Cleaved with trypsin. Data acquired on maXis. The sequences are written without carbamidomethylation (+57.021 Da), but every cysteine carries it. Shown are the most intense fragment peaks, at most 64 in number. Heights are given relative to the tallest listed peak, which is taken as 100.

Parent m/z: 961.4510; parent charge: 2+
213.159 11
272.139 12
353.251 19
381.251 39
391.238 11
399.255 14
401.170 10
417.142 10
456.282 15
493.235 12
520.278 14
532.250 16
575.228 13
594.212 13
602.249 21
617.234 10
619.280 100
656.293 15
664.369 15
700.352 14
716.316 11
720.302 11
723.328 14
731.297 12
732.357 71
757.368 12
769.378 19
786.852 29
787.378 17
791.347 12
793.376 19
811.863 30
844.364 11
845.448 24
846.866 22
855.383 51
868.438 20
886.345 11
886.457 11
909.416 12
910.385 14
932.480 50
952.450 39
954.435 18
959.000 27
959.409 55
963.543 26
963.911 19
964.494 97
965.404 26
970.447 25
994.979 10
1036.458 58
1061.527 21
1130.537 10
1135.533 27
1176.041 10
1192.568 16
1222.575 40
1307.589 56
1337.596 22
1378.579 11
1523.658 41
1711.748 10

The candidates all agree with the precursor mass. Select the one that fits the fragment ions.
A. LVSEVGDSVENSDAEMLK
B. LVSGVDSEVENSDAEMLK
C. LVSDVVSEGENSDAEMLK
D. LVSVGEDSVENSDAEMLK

(D)
Looking at matched b and y ions, we get 13 for A, 11 for B, 8 for C and 16 for D.

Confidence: good, 90%
Peak annotations: 213.159: b2, 381.251: b4-H2O, 391.238: y3, 399.255: b4, 401.170: int(VGED), 456.282: b5, 520.278: y4, 700.352: b7, 769.378: b8-H2O, 787.378: b8, 793.376: y7, 811.863: y15++, 846.866: y16-NH3++, 855.383: y16++, 868.438: b9-H2O, 886.457: b9, 952.450: prec-H2O++, 1036.458: y9, 1135.533: y10, 1222.575: y11, 1337.596: y12, 1523.658: y14
Likely interfering peptide: VAM(+15.99)THPM(+15.99)AVTNCNIDMESLISDQNR (3+), giving 532.250: y4, 619.280: y5, 845.448: y7, 932.480: y8, 970.447: b9, 1061.527: y9, 1192.568: y10, 1307.589: y11